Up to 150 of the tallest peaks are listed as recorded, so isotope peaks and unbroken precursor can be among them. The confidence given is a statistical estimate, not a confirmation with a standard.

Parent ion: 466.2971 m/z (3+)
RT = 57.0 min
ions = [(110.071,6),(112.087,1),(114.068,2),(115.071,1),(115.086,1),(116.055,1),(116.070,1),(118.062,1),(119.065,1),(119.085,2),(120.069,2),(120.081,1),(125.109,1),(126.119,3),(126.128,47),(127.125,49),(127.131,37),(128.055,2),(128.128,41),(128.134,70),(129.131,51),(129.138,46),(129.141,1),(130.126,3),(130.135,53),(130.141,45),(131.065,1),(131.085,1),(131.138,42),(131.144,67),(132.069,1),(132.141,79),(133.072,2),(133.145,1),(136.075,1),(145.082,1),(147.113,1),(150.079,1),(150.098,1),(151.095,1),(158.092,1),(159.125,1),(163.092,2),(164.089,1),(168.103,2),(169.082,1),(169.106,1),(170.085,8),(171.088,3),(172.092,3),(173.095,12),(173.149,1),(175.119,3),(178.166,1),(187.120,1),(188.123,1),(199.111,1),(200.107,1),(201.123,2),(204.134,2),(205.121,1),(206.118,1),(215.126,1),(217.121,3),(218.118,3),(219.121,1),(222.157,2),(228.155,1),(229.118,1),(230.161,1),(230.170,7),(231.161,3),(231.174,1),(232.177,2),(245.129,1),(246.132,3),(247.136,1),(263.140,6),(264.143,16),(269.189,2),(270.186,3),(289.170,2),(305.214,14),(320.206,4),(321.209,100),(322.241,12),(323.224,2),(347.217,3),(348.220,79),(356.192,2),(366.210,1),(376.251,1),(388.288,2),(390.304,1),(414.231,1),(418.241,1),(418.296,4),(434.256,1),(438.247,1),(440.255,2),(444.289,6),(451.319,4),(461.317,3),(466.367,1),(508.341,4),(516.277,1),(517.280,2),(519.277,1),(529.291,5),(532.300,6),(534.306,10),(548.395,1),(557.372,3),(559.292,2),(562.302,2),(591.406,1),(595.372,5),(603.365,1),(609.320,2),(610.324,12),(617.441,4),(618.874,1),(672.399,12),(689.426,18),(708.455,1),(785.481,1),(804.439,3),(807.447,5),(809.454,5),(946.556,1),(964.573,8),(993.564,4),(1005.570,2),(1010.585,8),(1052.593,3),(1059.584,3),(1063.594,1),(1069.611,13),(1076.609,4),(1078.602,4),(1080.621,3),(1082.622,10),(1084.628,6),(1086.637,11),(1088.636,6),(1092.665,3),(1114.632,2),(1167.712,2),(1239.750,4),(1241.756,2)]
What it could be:
* [TMTpro]-RLDISGK[TMTpro] | very likely, 90%
Monoisotopic mass: 1395.8695 Da
Matched intensity: 57%
Cleavages seen: 5 of 6
From protein: tRNA-dihydrouridine(47) synthase [NAD(P)(+)]-like (Dus3l, Q91XI1)
Protein positions: 287-293
Annotated peaks: 451.319 [y1]; 508.341 [y2]; 595.372 [y3]; 708.455 [y4]; 461.317 [b1]; 231.161 [b1++]; 689.426 [b3]; 946.556 [b6]; 557.372 [b2-NH3]; 672.399 [b3-NH3]; 785.481 [b4-NH3]; 112.087 [imm. R-NH3]; 305.214 [tag ion]; 126.119 [reporter]; 126.128 [reporter]; 127.125 [reporter]; 127.131 [reporter]; 128.128 [reporter]; 128.134 [reporter]; 129.131 [reporter]; 129.138 [reporter]; 129.141 [reporter]; 130.135 [reporter]; 130.141 [reporter]; 131.138 [reporter]; 131.144 [reporter]; 132.141 [reporter]; 133.145 [reporter]

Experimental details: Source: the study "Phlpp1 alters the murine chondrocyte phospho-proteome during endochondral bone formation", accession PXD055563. Source species: Mus musculus. Conditions of this sample: material: chondrocytes; extract: total protein (unenriched); fraction: 01. Protease for the digest: trypsin. The data come from Orbitrap Fusion Lumos.